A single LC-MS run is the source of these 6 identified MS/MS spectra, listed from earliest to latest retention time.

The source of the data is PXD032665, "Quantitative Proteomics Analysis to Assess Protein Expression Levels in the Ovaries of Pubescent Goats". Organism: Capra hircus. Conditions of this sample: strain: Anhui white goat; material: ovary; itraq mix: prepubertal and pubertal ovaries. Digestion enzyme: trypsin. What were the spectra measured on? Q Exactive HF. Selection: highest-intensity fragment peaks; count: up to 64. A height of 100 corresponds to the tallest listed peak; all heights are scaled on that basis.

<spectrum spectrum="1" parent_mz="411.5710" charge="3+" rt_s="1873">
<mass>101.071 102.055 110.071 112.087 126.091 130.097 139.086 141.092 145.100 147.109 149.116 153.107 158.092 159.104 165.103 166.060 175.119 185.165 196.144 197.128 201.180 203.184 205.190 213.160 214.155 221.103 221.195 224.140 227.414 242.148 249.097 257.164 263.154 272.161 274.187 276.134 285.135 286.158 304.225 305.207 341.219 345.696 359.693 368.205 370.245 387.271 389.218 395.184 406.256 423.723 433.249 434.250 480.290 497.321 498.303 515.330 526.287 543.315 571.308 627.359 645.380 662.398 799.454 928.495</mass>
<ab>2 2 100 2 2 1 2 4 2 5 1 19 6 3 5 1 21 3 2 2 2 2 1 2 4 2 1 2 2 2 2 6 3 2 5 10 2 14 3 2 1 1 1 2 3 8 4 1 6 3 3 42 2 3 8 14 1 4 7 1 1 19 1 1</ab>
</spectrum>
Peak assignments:
* 175.119 = y1+
* 274.187 = y2+
* 387.271 = y3+
* 515.330 = y4+
* 662.398 = y5+
* 799.454 = y6+
* 434.250 = b1+
* 571.308 = b2+
* 286.158 = b2++
* 359.693 = b3++
* 423.723 = b4++
* 158.092 = y1-NH3+
* 257.164 = y2-NH3+
* 370.245 = y3-NH3+
* 497.321 = y4-H2O+
* 498.303 = y4-NH3+
* 406.256 = a1+
* 543.315 = a2+
* 185.165 = LV-CO internal
* 213.160 = LV internal
* 214.155 = QL-CO internal
* 242.148 = QL internal
* 276.134 = FQ internal
* 285.135 = HF internal
* 341.219 = QLV internal
* 389.218 = FQL internal
* 101.071 = Imm-Q
* 102.055 = Imm-E
* 110.071 = Imm-H
* 112.087 = Imm-R-NH3
Best match: (itraq8)-EHFQLVR
Confidence: 99%
Also possible: -
Elemental formula: C49[13C]7H89N16[15N]O14; Monoisotopic mass: 1231.6980 Da; Observed mass: 1231.691 Da; Order not shown by the fragments: none

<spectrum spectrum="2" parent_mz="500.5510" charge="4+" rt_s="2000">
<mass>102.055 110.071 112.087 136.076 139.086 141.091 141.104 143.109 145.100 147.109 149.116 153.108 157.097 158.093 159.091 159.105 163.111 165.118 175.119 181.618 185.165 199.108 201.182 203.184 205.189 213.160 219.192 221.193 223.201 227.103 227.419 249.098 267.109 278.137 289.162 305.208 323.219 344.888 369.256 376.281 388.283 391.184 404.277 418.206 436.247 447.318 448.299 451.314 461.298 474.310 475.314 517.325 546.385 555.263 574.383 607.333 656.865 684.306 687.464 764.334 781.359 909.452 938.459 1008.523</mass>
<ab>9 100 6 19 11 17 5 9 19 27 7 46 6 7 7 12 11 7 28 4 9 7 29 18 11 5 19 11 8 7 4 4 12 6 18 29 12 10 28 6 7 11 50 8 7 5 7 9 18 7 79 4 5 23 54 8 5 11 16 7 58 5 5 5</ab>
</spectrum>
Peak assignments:
* 175.119 = y1+
* 289.162 = y2+
* 418.206 = y3+
* 555.263 = y4+
* 278.137 = y4++
* 684.306 = y5+
* 781.359 = y6+
* 391.184 = y6++
* 607.333 = y7++
* 656.865 = y8++
* 404.277 = b1+
* 475.314 = b2+
* 574.383 = b3+
* 687.464 = b4+
* 158.093 = y1-NH3+
* 764.334 = y6-NH3+
* 376.281 = a1+
* 447.318 = a2+
* 546.385 = a3+
* 185.165 = VL-CO internal
* 199.108 = PE-CO internal
* 213.160 = VL internal
* 227.103 = PE internal
* 249.098 = EH-H2O internal
* 267.109 = EH internal
* 102.055 = Imm-E
* 110.071 = Imm-H
* 112.087 = Imm-R-NH3
Best match: (itraq8)-VAVLVK(itraq8)PEHENR
Confidence: 99%
Also possible: -
Elemental formula: C75[13C]14H151N25[15N]2O24; Monoisotopic mass: 1998.1836 Da; Observed mass: 1998.175 Da; Order not shown by the fragments: none

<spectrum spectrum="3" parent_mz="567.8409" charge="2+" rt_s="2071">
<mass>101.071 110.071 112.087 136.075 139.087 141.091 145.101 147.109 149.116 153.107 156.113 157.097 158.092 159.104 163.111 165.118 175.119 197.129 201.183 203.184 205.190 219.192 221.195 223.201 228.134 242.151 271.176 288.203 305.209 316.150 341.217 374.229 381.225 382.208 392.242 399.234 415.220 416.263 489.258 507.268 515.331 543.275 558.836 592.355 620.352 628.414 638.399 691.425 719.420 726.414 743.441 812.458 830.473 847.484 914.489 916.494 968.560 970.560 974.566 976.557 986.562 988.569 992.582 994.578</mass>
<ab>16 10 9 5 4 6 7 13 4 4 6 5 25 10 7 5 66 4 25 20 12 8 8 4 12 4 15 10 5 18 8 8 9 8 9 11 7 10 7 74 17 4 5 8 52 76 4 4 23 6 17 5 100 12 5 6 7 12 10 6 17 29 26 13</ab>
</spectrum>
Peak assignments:
* 175.119 = y1+
* 288.203 = y2+
* 416.263 = y3+
* 515.331 = y4+
* 628.414 = y5+
* 743.441 = y6+
* 392.242 = b1+
* 507.268 = b2+
* 620.352 = b3+
* 719.420 = b4+
* 847.484 = b5+
* 158.092 = y1-NH3+
* 271.176 = y2-NH3+
* 399.234 = y3-NH3+
* 726.414 = y6-NH3+
* 489.258 = b2-H2O+
* 592.355 = a3+
* 691.425 = a4+
* 558.836 = precursor-H2O++
* 228.134 = VQ internal
* 242.151 = QL internal
* 341.217 = IVQ internal
* 101.071 = Imm-Q
* 112.087 = Imm-R-NH3
Best match: (itraq8)-SDIVQLR
Confidence: 99%
Also possible: -
Elemental formula: C42[13C]7H87N14[15N]O15; Monoisotopic mass: 1133.6711 Da; Observed mass: 1133.667 Da; Order not shown by the fragments: none

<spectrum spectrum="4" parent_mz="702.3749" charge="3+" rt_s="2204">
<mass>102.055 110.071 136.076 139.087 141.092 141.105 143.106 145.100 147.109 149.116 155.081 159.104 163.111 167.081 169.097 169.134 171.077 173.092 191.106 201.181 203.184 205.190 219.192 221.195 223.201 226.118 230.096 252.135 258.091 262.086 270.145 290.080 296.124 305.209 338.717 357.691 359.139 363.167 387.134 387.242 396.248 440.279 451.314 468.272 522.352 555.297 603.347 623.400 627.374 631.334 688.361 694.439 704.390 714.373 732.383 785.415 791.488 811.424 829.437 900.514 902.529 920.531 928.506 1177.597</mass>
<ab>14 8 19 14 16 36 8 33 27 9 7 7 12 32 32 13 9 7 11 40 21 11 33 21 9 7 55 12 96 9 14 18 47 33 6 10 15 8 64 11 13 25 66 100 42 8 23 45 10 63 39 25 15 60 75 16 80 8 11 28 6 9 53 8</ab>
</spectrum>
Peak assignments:
* 451.314 = y1+
* 522.352 = y2+
* 623.400 = y3+
* 694.439 = y4+
* 791.488 = y5+
* 396.248 = y5++
* 920.531 = y6+
* 468.272 = b1+
* 631.334 = b2+
* 732.383 = b3+
* 829.437 = b4+
* 928.506 = b5+
* 338.717 = y4-H2O++
* 387.242 = y5-H2O++
* 902.529 = y6-H2O+
* 714.373 = b3-H2O+
* 811.424 = b4-H2O+
* 440.279 = a1+
* 603.347 = a2+
* 704.390 = a3+
* 900.514 = a5+
* 155.081 = AT-H2O internal
* 169.097 = PA internal
* 173.092 = AT internal
* 230.096 = PC(cam)-CO internal
* 252.135 = PAT-H2O internal
* 258.091 = PC(cam) internal
* 262.086 = C(cam)E-CO internal
* 270.145 = PAT internal
* 290.080 = C(cam)E internal
* 387.134 = PC(cam)E internal
* 102.055 = Imm-E
* 136.076 = Imm-Y
* 305.209 = cleaved tag
Best match: (itraq8)-YYTPVPC(cam)EPATAK(itraq8)
Confidence: 99%
Also possible: -
Elemental formula: C82[13C]14H149N21[15N]2O27S; Monoisotopic mass: 2104.1124 Da; Organism: Capra hircus; Observed mass: 2104.103 Da; Order not shown by the fragments: P6-C7

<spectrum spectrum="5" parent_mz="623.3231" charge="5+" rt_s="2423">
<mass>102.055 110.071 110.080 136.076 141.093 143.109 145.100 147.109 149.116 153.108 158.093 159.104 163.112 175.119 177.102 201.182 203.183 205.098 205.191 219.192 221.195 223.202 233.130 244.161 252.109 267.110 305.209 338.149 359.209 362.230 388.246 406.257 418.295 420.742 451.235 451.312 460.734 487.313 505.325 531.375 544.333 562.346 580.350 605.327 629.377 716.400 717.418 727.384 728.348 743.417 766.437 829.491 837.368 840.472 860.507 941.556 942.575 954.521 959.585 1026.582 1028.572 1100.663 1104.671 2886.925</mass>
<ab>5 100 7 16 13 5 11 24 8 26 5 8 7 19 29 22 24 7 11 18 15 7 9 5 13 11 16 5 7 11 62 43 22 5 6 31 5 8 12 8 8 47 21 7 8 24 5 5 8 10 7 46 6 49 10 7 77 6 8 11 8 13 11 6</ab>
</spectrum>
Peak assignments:
* 451.312 = y1+
* 580.350 = y2+
* 743.417 = y3+
* 840.472 = y4+
* 420.742 = y4++
* 954.521 = y5+
* 406.257 = b1+
* 505.325 = b2+
* 562.346 = b3+
* 766.437 = b5+
* 487.313 = b2-H2O+
* 544.333 = b3-H2O+
* 102.055 = Imm-E
* 110.071 = Imm-H
* 136.076 = Imm-Y
* 305.209 = cleaved tag
Best match: (itraq8)-TVGFGTNNAEHIAYLEHNPYEK(itraq8)
Confidence: 90%
Also possible: -
Elemental formula: C126[13C]14H210N36[15N]2O42; Monoisotopic mass: 3111.5875 Da; Observed mass: 3111.579 Da; Order not shown by the fragments: F4-G5, T6-H17

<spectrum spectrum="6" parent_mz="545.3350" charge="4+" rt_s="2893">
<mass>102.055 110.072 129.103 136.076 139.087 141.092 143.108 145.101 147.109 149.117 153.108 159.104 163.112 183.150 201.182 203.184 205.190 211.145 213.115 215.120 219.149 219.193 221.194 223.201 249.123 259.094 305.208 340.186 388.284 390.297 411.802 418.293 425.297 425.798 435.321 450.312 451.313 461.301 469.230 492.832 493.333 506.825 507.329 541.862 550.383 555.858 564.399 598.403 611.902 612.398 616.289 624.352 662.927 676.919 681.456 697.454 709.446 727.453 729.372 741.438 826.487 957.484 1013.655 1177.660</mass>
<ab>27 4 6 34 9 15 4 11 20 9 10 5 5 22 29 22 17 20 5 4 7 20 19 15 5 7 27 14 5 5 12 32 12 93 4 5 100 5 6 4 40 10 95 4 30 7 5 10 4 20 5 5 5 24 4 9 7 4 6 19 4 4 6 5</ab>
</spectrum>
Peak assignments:
* 451.313 = y1+
* 550.383 = y2+
* 697.454 = y3+
* 826.487 = y4+
* 418.293 = b1+
* 425.798 = b2++
* 1013.655 = b3+
* 507.329 = b3++
* 555.858 = b4++
* 612.398 = b5++
* 676.919 = b6++
* 741.438 = b7++
* 390.297 = a1+
* 183.150 = PL-CO internal
* 211.145 = PL internal
* 340.186 = PLE internal
* 616.289 = PLEEF internal
* 102.055 = Imm-E
* 136.076 = Imm-Y
* 305.208 = cleaved tag
Best match: (itraq8)-LK(itraq8)YPLEEFVK(itraq8)
Confidence: 99%
Also possible: -
Elemental formula: C83[13C]21H168N21[15N]3O25; Monoisotopic mass: 2177.3228 Da; Organism: Capra hircus; Observed mass: 2177.311 Da; Order not shown by the fragments: none